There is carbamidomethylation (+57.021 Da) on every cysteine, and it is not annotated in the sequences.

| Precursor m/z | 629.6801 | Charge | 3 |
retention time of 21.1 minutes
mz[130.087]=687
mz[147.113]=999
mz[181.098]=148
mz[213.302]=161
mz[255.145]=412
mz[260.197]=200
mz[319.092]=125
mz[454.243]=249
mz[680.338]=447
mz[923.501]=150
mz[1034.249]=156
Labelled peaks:
ion	m/z
y1 +K	147.113
y2 +I	260.197
y8	923.501
b4	454.243
b6 +PE	680.338
y1-NH3	130.087
ID: RAPEPEKRPGFFSQIK (probable)
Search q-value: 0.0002
Measured neutral mass: 1886.018 Da

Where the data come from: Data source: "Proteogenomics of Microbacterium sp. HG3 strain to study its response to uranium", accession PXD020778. In terms of species, the sample is from Microbacterium sp. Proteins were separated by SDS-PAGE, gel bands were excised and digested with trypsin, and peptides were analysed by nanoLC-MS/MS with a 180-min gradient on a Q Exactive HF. Experimental condition: strain: HG3. The enzyme used for digestion was trypsin. The mass spectrometer used for acquisition was Q Exactive HF.